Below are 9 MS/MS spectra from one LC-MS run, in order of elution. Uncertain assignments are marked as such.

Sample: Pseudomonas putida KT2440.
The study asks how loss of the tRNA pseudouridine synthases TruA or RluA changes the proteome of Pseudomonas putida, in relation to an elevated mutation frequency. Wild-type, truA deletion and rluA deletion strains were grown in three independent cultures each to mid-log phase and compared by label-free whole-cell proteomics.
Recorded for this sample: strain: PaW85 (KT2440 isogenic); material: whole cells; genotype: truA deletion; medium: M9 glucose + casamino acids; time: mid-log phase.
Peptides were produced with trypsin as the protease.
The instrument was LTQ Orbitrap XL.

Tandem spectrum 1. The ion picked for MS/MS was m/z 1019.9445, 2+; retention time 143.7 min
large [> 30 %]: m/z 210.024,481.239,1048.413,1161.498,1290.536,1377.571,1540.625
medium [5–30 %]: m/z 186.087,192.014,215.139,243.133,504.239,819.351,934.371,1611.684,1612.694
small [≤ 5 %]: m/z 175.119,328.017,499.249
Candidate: EIANAYSELNDAEDQ(deam)AER
Assignment confidence: strong, 95%
Bonds covered: 11 of 17
Precursor neutral mass: 2037.874 Da
Residues the ladder does not order: E1-I2, A3-N4, A12-D14, Q15-E17
Fragment ions: [(175.12, "y1"), (186.09, "AN internal"), (215.14, "a2"), (243.13, "b2"), (481.24, "b5-H2O"), (499.25, "b5"), (504.24, "y4"), (819.35, "y7"), (934.37, "y8"), (1048.41, "y9"), (1161.50, "y10"), (1290.54, "y11"), (1377.57, "y12"), (1540.63, "y13"), (1611.68, "y14"), (1612.69, "y14 iso1")]

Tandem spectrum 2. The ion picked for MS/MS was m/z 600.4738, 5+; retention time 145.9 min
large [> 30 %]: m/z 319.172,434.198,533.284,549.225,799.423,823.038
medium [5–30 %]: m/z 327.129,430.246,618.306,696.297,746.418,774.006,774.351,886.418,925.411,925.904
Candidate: ESGASVFAYHVHDPERYGVAEFDDSGR selected as M+1
Assignment confidence: strong, 90%
Bonds covered: 6 of 26
Precursor neutral mass: 2997.333 Da (M+1 peak)
Residues the ladder does not order: E1-V6, F7-V11, H12-E21, S25-R27
Fragment ions: [(319.17, "y3"), (327.13, "b4-H2O"), (434.20, "y4"), (549.23, "y5"), (696.30, "y6"), (823.04, "y21(3+)"), (925.41, "y16(2+)")]

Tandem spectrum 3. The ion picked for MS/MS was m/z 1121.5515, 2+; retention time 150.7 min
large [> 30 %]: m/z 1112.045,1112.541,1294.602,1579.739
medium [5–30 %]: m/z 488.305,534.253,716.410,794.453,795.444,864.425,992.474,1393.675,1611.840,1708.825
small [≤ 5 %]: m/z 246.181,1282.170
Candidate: EKFEKGEVSNFDDVEELVK selected as M+1
Assignment confidence: strong, 90%
Bonds covered: 8 of 18
Precursor neutral mass: 2241.088 Da (M+1 peak)
Residues the ladder does not order: E1-K2, F3-E4, G6-E7, S9-D13, V14-E15, E16-L17, V18-K19
Fragment ions: [(246.18, "y2"), (488.31, "y4"), (534.25, "b4"), (716.41, "y6"), (992.47, "y17(2+)"), (1112.05, "precursor-H2O(2+)"), (1112.54, "precursor-H2O(2+) iso1"), (1294.60, "y11"), (1393.68, "y12"), (1579.74, "y14")]

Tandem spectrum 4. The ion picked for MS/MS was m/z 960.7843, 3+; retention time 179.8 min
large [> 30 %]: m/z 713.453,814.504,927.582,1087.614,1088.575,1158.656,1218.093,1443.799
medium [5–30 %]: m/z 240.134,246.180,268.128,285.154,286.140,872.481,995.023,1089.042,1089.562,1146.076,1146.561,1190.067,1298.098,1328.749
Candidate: EGVC(cam)GSDGMNMNGKN(deam)GLAC(cam)ITPLSAVVK
Assignment confidence: weak, 60%
Also possible: EGVC(cam)GSDGMNMN(deam)GKNGLAC(cam)ITPLSAVVK (very weak, 20%); none of these (very weak, 20%)
Too few site-determining ions to place the modification firmly.
Precursor neutral mass: 2879.331 Da
Fragment ions, assuming the first: [(246.18, "y2"), (268.13, "b3-H2O"), (286.14, "b3"), (713.45, "y7"), (814.50, "y8"), (927.58, "y9"), (1087.61, "y10"), (1146.08, "y22(2+)"), (1158.66, "y11"), (1218.09, "y24(2+)"), (1298.10, "y25(2+)"), (1328.75, "y13"), (1443.80, "y14")]

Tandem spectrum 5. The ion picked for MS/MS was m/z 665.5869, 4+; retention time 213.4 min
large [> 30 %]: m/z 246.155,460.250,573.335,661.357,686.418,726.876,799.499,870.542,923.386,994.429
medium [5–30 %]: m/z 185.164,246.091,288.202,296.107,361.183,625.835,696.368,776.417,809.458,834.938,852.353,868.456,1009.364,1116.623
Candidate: TKLASHGLDLVDAMVIAADSTASDEK selected as M+1
Assignment confidence: strong, 90%
Bonds covered: 7 of 25
Precursor neutral mass: 2658.318 Da (M+1 peak)
Residues the ladder does not order: T1-D12, D19-K26
Fragment ions: [(625.84, "b12(2+)"), (661.36, "b13(2+)"), (726.88, "b14(2+)"), (776.42, "b15(2+)"), (852.35, "y8"), (923.39, "y9"), (994.43, "y10")]

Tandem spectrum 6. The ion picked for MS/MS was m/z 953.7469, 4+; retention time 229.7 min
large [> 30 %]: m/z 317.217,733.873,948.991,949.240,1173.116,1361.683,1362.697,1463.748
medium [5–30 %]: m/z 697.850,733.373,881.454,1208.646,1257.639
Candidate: LYRHDIMGSIAHATMLAQVGVLSDAERDTIIDGLK selected as M+2
Assignment confidence: weak, 50%
Also possible: LYRHDIMGSIAHATM(ox)LAQVGVLTDAERDAIIDGLK selected as M+2 (very weak, 10%); none of these (weak, 40%)
More than one sequence is compatible with the scan.
Precursor neutral mass: 3810.958 Da (M+2 peak)
Fragment ions, assuming the first: [(317.22, "y3"), (697.85, "b12(2+)"), (733.37, "b13(2+)"), (733.87, "b13(2+) iso1"), (948.99, "precursor-NH3(4+)"), (949.24, "precursor-NH3(4+) iso1"), (1173.12, "y22(2+)"), (1208.65, "y23(2+)"), (1257.64, "b11")]

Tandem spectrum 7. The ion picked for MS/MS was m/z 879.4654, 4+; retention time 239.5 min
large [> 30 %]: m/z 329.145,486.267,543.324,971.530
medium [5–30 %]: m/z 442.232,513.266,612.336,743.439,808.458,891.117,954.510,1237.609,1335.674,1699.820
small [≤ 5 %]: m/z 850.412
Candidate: DNVLAVTLPVDSSYNPDRPNM(ox)LLPMSLGPITR selected as M+3
Assignment confidence: weak, 50%
Also possible: none of these (weak, 50%)
Precursor neutral mass: 3513.832 Da (M+3 peak)
Fragment ions: [(329.15, "b3"), (442.23, "b4"), (486.27, "y9(2+)"), (513.27, "b5"), (543.32, "y5"), (612.34, "b6"), (743.44, "y7"), (808.46, "b8-H2O"), (954.51, "y9-NH3"), (971.53, "y9")]

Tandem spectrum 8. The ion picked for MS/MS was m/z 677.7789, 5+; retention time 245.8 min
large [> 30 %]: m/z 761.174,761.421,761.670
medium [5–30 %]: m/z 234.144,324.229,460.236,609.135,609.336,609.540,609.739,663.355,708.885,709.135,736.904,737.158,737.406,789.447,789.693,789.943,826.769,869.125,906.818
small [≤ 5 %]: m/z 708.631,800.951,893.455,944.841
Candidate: DLLPLILKENGDSFNIKDLLRPATFVPESK selected as M+2
Assignment confidence: weak, 50%
Also possible: DLLPLILKEN(deam)GDSFNIKDLLRPATFVPESK selected as M+1 (very weak, 5%); none of these (weak, 45%)
Deamidation and a 13C precursor both add about 1 Da.
Precursor neutral mass: 3383.858 Da (M+2 peak)
Fragment ions, assuming the first: [(234.14, "y2"), (460.24, "y4"), (609.14, "y27(5+)"), (609.34, "y27(5+) iso1"), (609.54, "y27(5+) iso2"), (609.74, "y27(5+) iso3"), (736.90, "y13(2+)"), (737.41, "y13(2+) iso1"), (800.95, "y14(2+)"), (869.13, "y23(3+)"), (906.82, "y24(3+)")]

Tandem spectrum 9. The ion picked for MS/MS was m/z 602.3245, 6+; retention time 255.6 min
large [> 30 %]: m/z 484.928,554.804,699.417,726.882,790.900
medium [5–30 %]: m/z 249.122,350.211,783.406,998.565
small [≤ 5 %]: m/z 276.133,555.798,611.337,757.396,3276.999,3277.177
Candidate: HKLAISTLEDLAEGSFQTVIPEIDAIDPAKVER selected as M+3
Assignment confidence: weak, 60%
Also possible: none of these (weak, 40%)
Precursor neutral mass: 3607.903 Da (M+3 peak)
Fragment ions: [(276.13, "FQ internal"), (350.21, "y6(2+)"), (484.93, "y13(3+)"), (554.80, "b10(2+)"), (611.34, "b11(2+)"), (699.42, "y6"), (726.88, "y13(2+)"), (783.41, "b15(2+)"), (998.57, "y9")]